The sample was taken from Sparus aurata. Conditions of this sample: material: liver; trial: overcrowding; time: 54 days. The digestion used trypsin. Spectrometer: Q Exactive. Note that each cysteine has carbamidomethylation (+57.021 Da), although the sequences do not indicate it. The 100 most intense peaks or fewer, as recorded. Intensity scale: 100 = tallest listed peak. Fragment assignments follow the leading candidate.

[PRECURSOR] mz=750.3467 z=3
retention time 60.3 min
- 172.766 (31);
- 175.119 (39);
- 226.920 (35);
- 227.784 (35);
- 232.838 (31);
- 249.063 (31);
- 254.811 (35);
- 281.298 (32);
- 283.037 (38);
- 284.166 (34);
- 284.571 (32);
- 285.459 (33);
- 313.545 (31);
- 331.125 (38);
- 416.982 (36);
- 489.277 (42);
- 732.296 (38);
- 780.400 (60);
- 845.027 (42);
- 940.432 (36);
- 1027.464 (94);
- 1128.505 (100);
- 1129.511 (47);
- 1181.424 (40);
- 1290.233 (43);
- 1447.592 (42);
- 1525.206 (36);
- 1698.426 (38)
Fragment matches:
  175.119 y1
  331.125 int TND
  489.277 y4
  780.400 y6
  940.432 y7
  1027.464 y8
  1128.505 y9
  1129.511 y9 13C
Top candidate: GHVGPTETNDLTSCYQNSLR - fairly confident, 90%
Mods: only the fixed ones | Elemental formula: C92H145N29O35S | Matched intensity: 39% | Protein match: Mono-ADP ribosylhydrolase 2 (macrod2, A0A671YPJ0) | Location: 145-164 | Observed mass: 2248.018 Da